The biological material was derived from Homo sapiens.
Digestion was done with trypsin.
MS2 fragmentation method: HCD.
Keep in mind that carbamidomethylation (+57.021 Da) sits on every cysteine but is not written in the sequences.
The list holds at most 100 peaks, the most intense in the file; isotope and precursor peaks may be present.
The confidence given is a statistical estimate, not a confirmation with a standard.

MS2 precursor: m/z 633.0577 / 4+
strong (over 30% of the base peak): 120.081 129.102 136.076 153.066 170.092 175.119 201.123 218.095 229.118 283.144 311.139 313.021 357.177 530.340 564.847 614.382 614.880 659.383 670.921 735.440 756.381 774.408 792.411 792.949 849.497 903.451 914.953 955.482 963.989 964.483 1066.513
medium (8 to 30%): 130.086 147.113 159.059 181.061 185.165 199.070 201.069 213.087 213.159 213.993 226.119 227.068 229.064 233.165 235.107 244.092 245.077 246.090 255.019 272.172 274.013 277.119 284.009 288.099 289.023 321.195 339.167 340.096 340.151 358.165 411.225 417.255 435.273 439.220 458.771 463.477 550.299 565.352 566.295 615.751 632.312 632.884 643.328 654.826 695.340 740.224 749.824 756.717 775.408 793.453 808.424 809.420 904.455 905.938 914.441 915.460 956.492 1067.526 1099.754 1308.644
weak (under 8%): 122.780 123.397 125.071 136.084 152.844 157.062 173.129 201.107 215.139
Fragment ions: y1 +R at 175.12 | y3 +NK at 417.26 | y4 +I at 530.34 | y5 +E at 659.38 | y6 +D at 774.41 | y7 +E at 903.45 | y8 +Y at 1066.51 | y10 +NK at 1308.64 | y10 2+ at 654.83 | y12 2+ +FK at 792.41 | y14 2+ +ED at 914.44 | b2 +NM at 246.09 | y14-NH3 2+ at 905.94 | b2-NH3 at 229.06 | a2 at 218.10 | int. QDL at 357.18 | imm(F) at 120.08 | imm(Y) at 136.08 | y6 isotope at 775.41 | y7 isotope at 904.46 | y8 isotope at 1067.53
Best match: NMQDLVEDFKNKYEDEINKR with an M+1 precursor
Conf.: 0.90
Next best: none in contention
Explained intensity: 31% | Source protein: Keratin, type II cytoskeletal 5 (KRT5, P13647) | Location: 246-265 | Residues whose order the peaks leave open: N1-M2, Q3-V6, E7-D8, F9-K10, N11-K12, N18-K19